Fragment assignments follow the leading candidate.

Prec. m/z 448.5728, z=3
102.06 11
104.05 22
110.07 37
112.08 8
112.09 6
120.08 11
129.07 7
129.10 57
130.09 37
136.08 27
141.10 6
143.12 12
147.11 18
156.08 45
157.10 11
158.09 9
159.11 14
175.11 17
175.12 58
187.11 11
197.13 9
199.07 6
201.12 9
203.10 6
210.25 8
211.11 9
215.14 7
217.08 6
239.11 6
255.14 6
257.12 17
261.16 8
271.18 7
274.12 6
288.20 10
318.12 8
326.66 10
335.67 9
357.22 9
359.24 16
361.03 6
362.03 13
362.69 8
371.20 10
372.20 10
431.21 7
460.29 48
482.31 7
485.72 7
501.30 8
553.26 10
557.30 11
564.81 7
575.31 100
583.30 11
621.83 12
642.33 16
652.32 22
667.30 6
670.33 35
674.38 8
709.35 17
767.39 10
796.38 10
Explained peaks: 575.31 (y5); 175.12 (y1); 460.29 (y4); 670.33 (b6); 652.32 (b6-H2O); 642.33 (a6); 359.24 (y3); 621.83 (y11++); 583.30 (b5); 557.30 (y5-H2O); 372.20 (b3); 288.20 (y2); 326.66 (b6-H2O++); 158.09 (y1-NH3); 335.67 (b6++); 674.38 (y6); 271.18 (y2-NH3); 564.81 (y10++); 199.07 (b2-NH3); 112.09 (imm. R-NH3)
Candidate peptides: {"TNRPNSVDTALR": "99%"}
PTMs: none | Precursor mass error: +0.9 ppm | Intensity explained: 41% | Cleavages seen: 10 of 11 | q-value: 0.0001 | Measured neutral mass: 1342.697 Da | Termini: one end was not made by the enzyme | Order not shown by the fragments: P4-N5

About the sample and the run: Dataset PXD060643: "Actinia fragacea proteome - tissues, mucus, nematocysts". This one is from Actinia fragacea. Sample conditions: extract: SDT buffer protein extract, trypsin digest. Protein digestion was performed with trypsin. The mass spectrometer used was Q Exactive HF, with HCD as the fragmentation method.